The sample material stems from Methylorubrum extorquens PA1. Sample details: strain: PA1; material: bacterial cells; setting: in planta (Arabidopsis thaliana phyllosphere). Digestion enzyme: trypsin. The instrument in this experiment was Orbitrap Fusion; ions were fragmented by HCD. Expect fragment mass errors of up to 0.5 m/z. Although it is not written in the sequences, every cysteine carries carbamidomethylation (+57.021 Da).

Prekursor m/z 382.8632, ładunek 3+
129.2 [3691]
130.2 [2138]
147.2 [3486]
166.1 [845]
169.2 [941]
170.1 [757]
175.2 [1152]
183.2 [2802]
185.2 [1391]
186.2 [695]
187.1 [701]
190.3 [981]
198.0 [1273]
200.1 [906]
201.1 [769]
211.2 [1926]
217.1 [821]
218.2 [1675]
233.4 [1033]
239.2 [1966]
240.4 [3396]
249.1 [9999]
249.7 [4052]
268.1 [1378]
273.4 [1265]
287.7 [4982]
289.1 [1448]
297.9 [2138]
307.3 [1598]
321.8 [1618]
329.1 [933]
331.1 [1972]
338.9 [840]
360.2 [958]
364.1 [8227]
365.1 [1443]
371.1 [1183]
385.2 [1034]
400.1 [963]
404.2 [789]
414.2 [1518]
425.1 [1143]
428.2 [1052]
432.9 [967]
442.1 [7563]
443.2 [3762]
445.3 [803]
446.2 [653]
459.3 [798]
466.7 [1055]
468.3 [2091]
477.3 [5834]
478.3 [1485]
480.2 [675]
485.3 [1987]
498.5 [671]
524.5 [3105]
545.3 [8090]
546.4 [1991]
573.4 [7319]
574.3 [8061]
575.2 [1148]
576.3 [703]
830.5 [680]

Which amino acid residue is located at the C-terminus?
K (lysine).

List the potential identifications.
  VREGMPIGCK, probability 0.99

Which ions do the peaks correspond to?
147.2 [y1] | 307.3 [y2] | 364.1 [y3] | 477.3 [y4] | 574.3 [y5] | 524.5 [y9++] | 385.2 [b3] | 442.1 [b4] | 573.4 [b5] | 289.1 [y2-H2O] | 459.3 [y4-H2O] | 425.1 [b4-NH3] | 239.2 [b2-NH3 or y4++] | 365.1 [y3 M+1] | 478.3 [y4 M+1] | 575.2 [y5 M+1]

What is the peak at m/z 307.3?
Ion y2 is the peak at m/z 307.3: the last 2 residues (CK), charge 1+.

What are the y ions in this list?
y1, y2, y3, y4, y5 and y9.

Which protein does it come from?
Large ribosomal subunit protein uL5 (rplE, A0A1S1P4W9), residues 88 to 97.